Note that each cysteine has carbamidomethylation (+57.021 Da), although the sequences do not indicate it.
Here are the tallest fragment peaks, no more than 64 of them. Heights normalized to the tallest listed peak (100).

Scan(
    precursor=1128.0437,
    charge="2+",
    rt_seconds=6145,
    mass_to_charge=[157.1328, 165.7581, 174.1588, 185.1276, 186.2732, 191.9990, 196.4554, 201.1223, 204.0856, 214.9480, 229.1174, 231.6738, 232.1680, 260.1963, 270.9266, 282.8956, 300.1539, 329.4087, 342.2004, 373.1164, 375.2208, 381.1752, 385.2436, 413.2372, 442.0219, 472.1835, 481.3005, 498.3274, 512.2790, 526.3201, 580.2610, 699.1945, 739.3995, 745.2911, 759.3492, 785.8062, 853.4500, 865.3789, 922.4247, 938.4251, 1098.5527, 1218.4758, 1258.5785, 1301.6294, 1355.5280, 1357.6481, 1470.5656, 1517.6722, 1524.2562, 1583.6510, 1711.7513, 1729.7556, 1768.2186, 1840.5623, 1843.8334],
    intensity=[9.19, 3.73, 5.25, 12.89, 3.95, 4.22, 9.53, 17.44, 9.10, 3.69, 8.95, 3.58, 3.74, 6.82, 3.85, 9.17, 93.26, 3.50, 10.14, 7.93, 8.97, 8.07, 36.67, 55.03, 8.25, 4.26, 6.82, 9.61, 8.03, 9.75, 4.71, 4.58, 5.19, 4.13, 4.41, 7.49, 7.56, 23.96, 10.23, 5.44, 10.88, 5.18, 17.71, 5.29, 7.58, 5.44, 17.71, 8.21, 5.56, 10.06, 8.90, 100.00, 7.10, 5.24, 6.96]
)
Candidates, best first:
  ALDILPDCVCSSANNLHDIK, probability 0.99
Modified residues: only the fixed ones
Formula: C94H155N27O33S2
Theoretical neutral mass: 2254.0722 Da
Intensity explained: 72%
Cleavages seen: 13 of 19
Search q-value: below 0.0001
Organism: Sparus aurata
Observed mass: 2254.073 Da
Peak assignments:
y2: 260.1963
y3: 375.2208
y4: 512.2790
y6: 739.3995
y7: 853.4500
y10: 1098.5527
y11: 1258.5785
y12: 1357.6481
y13: 1517.6722
y13 2+: 759.3492
y15: 1729.7556
y15 2+: 865.3789
b2: 185.1276
b3: 300.1539
b4: 413.2372
b5: 526.3201
y15-H2O: 1711.7513
a2: 157.1328
a4: 385.2436
a5: 498.3274
internal LD-CO: 201.1223
internal LD: 229.1174
internal LDI: 342.2004
internal PDC: 373.1164
internal PDCV: 472.1835

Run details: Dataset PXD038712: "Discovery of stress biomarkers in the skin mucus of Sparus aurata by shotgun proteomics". Species sampled: Sparus aurata. Sample details: material: skin mucus; treatment: hypoxia. Digest: trypsin. The mass spectrometer was Q Exactive.